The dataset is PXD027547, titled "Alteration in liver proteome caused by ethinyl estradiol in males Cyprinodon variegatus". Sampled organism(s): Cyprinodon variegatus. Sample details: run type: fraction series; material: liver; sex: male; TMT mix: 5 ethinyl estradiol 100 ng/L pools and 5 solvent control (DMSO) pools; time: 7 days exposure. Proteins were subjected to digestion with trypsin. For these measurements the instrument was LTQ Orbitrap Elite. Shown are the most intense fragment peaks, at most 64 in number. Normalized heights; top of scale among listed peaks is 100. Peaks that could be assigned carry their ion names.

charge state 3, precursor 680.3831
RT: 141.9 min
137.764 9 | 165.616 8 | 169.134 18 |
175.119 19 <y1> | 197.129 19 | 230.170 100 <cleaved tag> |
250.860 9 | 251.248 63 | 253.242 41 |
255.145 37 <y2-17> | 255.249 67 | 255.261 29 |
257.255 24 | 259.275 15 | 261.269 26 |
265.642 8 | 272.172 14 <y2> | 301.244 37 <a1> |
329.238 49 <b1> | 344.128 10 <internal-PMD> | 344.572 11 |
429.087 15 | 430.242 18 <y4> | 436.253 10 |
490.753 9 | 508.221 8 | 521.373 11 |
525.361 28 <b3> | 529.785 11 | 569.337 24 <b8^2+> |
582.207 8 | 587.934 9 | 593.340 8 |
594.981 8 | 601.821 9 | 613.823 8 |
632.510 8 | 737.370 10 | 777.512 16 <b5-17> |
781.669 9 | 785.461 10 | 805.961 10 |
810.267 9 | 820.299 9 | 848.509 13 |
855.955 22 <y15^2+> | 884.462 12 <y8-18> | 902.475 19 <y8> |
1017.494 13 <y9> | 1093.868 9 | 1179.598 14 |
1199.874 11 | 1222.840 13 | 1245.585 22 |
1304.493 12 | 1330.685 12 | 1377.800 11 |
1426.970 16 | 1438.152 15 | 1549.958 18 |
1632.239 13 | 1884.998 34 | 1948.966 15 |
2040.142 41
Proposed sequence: [TMT6plex]-VPVLRPMDLMVEASPR (prob. 0.99)
Modified residues: a TMT 6/10/11-plex tag on the N-terminus
Elemental formula: C87[13C]4H156N23[15N]O24S2
Calculated monoisotopic mass: 2038.1270 Da
Precursor error: +0.2 ppm
Intensity explained: 34%
Backbone bonds with an ion: 7 of 15
Species: Cyprinodon variegatus
Neutral mass: 2038.127 Da
Residues whose order the peaks leave open: P2-V3, L4-M7, L9-E12, A13-S14